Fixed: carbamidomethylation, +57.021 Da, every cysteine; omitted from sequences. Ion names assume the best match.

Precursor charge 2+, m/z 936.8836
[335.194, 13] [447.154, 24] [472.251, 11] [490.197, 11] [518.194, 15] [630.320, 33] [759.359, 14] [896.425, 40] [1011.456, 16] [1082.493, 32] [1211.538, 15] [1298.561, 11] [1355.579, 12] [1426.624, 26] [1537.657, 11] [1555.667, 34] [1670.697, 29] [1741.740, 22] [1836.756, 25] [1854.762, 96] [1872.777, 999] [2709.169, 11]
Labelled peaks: y3 = 335.194; y4 = 472.251; y6 = 630.320; y7 = 759.359; y8 = 896.425; y9 = 1011.456; y10 = 1082.493; y11 = 1211.538; y12 = 1298.561; y13 = 1355.579; y14 = 1426.624; y15 = 1555.667; y16 = 1670.697; y17 = 1741.740; b4 = 447.154; b5 = 518.194; y15-H2O = 1537.657; a5 = 490.197; prec = 1872.777
Top candidate: MADEAGSEADHEGTHSTK
Match probability: 0.99
Mods: none; Formula: C73H113N23O33S; Precursor error: -3.5 ppm; Share of listed intensity explained: 91%; Backbone bonds with an ion: 14 of 17; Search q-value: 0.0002; Protein match: Fibrinogen alpha chain (FGA, P02671); Residues: 603-620; Stretches of unproven order: G13-T14, S16-K18

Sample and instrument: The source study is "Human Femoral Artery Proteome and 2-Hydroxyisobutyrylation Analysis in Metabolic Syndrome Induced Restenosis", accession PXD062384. The sample was taken from Homo sapiens. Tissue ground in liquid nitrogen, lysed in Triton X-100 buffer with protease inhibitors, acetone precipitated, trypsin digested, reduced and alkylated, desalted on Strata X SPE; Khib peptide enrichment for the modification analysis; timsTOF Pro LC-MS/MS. The proteins had been digested by trypsin. Recorded on timsTOF Pro. Fragments with a clear isotope pattern were recalculated as singly charged ions.